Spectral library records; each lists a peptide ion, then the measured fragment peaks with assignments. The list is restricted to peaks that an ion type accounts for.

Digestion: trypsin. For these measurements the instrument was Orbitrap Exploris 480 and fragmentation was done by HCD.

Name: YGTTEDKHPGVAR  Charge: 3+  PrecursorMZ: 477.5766
101.108 [72] imm. K,
110.072 [149] imm. H,
136.076 [1000] imm. Y,
159.077 [80] int GT,
175.120 [210] y1,
193.099 [131] a2,
221.093 [151] b2,
250.155 [352] y5^2,
402.248 [180] y4,
423.223 [70] y12^3,
440.248 [66] y8^2,
499.302 [671] y5,
555.290 [211] y10^2,
605.815 [173] y11^2,
625.321 [95] y12-H2O^2,
625.811 [73] y12-NH3^2,
634.326 [465] y12^2,
636.366 [255] y6
ID confidence: secure

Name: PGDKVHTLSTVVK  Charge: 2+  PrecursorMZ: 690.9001
110.072 [97] imm. H,
129.103 [529] y1-H2O,
130.087 [247] y1-NH3,
147.114 [605] y1,
228.174 [78] y2-H2O,
239.115 [75] int HT,
244.132 [61] int DK,
246.182 [440] y2,
270.111 [258] b3,
398.206 [490] b4,
424.739 [64] b8^2,
468.257 [113] b9^2,
469.283 [88] a5,
479.264 [470] b5-H2O,
480.261 [74] int DKVH,
497.275 [551] b5,
509.771 [309] b10-H2O^2,
518.778 [370] b10^2,
533.336 [134] y5,
556.349 [189] y10^2,
559.310 [498] b11-H2O^2,
568.311 [447] b11^2,
606.342 [88] a6,
608.842 [63] b12-H2O^2,
613.866 [92] y11^2,
617.846 [315] b12^2,
634.334 [224] b6,
642.370 [201] y12^2,
646.418 [139] y6,
681.897 [693] precursor-H2O^2,
735.390 [91] b7,
747.461 [320] y7,
848.476 [159] b8,
866.510 [126] y8-H2O,
884.525 [1000] y8,
983.596 [363] y9,
1018.529 [78] b10-H2O,
1036.553 [143] b10,
1117.596 [206] b11-H2O,
1135.609 [322] b11,
1234.682 [209] b12
ID confidence: secure

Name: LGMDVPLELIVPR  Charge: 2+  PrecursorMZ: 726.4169
104.053 [59] imm. M,
171.114 [15] b2,
211.145 [15] int PL,
247.075 [23] int MD,
272.172 [58] y2,
304.097 [52] int GMD,
340.183 [18] int PLE,
371.235 [60] y3,
399.169 [26] b4-H2O,
403.165 [52] int GMDV,
417.181 [163] b4,
453.270 [25] int PLEL,
468.795 [73] y8^2,
484.323 [29] y4,
488.254 [115] a5,
516.249 [56] b5,
518.332 [21] y9^2,
597.408 [53] y5,
839.532 [20] y7,
936.590 [1000] y8,
1035.652 [62] y9,
1150.674 [79] y10
ID confidence: secure